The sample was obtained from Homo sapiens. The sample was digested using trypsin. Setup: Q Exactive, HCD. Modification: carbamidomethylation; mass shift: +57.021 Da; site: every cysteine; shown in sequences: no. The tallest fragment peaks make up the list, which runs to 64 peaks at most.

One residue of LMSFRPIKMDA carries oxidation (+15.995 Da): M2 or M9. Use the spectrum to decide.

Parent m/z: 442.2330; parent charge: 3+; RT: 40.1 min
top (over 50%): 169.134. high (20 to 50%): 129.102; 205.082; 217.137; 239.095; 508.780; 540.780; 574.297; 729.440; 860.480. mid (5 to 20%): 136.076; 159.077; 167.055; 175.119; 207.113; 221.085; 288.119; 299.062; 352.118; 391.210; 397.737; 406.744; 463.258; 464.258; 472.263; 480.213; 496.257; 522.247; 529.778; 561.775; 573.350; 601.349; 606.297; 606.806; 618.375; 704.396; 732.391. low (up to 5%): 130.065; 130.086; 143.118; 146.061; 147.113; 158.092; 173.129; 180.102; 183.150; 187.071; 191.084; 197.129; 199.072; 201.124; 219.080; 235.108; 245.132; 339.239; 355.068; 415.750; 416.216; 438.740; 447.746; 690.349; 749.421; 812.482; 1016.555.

Position of the modification: M9. Written out: LMSFRPIKM(+15.99)DA. Ion(s) y3 at 352.118, y4 at 480.213 and y9(2+) at 540.780: match for M9, no match for M2.

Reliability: 99%
Marked peaks:
a2	217.137
y9-CH4SO(2+)	508.780
y2	205.082
y10-CH4SO(2+)	574.297
y9(2+)	540.780
y3	352.118
y3-CH4SO	288.119
y10(2+)	606.297
y4	480.213
b6	732.391
a6	704.396
y4-CH4SO	416.216
y6	690.349
b2	245.132
y9-CH4SO	1016.555
y2-H2O	187.071